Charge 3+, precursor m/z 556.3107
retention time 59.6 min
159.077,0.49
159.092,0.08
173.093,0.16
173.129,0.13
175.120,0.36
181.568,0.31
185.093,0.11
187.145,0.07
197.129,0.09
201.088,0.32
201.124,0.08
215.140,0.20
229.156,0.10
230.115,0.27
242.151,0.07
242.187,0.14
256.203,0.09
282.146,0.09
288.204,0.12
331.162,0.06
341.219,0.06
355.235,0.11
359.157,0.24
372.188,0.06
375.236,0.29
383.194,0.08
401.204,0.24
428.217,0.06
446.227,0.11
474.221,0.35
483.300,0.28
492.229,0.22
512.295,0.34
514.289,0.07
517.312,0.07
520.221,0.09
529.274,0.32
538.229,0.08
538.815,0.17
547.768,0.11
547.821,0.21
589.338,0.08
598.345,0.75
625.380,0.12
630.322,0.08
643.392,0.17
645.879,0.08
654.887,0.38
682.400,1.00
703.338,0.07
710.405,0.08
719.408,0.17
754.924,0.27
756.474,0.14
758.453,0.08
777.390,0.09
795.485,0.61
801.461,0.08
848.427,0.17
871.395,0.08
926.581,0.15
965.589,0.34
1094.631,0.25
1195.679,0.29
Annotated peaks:
  159.077 b_2
  173.093 int. AE-CO
  173.129 int. SI-CO
  175.120 y_1
  187.145 int. IT-CO
  197.129 int. IT-H2O
  201.088 int. AE
  201.124 int. SI
  215.140 int. IT
  230.115 b_3
  288.204 y_2
  331.162 a_4
  341.219 int. K(ac)LG
  359.157 b_4
  375.236 y_3
  383.194 int. TEK(ac)-H2O
  401.204 int. TEK(ac)
  483.300 y_8^2
  512.295 y_4
  514.289 int. ITEK(ac)
  538.815 y_9-H2O^2
  547.821 y_9^2
  589.338 y_10-H2O^2
  598.345 y_10^2
  625.380 y_5
  645.879 y_11-H2O^2
  654.887 y_11^2
  682.400 y_6
  710.405 y_12-H2O^2
  719.408 y_12^2
  754.924 y_13^2
  795.485 y_7
  965.589 y_8
  1094.631 y_9
  1195.679 y_10
Proposed peptide: SAAEITEK(ac)LGLHSIR
P(correct): 0.99
Mods: acetylation on K8
Molecular formula: C72H123N21O24
Calculated mass: 1665.9050 Da
Bond coverage: 13 of 14
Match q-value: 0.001
Cleavage: one end was not made by the enzyme

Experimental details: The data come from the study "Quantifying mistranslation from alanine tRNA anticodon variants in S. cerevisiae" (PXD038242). The analysed material came from Saccharomyces cerevisiae. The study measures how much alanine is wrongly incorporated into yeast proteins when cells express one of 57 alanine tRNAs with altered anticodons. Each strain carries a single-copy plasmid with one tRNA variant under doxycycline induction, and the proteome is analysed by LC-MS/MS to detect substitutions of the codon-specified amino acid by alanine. Sample details: material: cells; medium: medium lacking leucine and uracil. Proteolysis: trypsin. Spectra were recorded on Orbitrap Eclipse using HCD fragmentation.